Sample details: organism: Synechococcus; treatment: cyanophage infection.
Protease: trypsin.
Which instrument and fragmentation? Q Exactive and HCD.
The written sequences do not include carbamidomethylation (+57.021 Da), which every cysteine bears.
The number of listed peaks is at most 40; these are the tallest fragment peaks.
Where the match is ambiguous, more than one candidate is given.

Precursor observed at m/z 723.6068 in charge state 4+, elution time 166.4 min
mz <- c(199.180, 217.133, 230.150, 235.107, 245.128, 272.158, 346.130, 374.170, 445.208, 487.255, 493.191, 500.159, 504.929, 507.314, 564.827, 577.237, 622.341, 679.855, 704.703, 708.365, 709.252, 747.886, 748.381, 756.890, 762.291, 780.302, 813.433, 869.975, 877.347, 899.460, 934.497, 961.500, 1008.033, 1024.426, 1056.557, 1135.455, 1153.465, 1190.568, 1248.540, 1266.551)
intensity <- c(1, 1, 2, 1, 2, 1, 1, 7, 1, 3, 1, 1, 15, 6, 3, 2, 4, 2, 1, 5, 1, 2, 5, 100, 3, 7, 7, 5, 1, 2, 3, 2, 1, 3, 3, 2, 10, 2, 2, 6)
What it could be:
1. FSEESEAPFELIPGDDDARKEQIIR (confident)
Mods: none; Share of listed intensity explained: 93%; Backbone bonds with an ion: 13 of 24; Residues whose order the peaks leave open: F1-S2, S5-A7, A18-R25
Assigned peaks: int(PF-CO) 217.133 | b2 235.107 | int(PF) 245.128 | int(PFE) 374.170 | int(EAPF) 445.208 | int(PFEL) 487.255 | b4 493.191 | int(PGDDD) 500.159 | y13 3+ 504.929 | y8 2+ 507.314 | y9 2+ 564.827 | y10 2+ 622.341 | y11 2+ 679.855 | y18 3+ 704.703 | y12 2+ 708.365 | y13-H2O 2+ 747.886 | y13-NH3 2+ 748.381 | y13 2+ 756.890 | b7-H2O 762.291 | b7 780.302 | y14 2+ 813.433 | y15 2+ 869.975 | y16 2+ 934.497 | y17 2+ 1008.033 | b9 1024.426 | y18 2+ 1056.557 | b10-H2O 1135.455 | b10 1153.465 | b11-H2O 1248.540 | b11 1266.551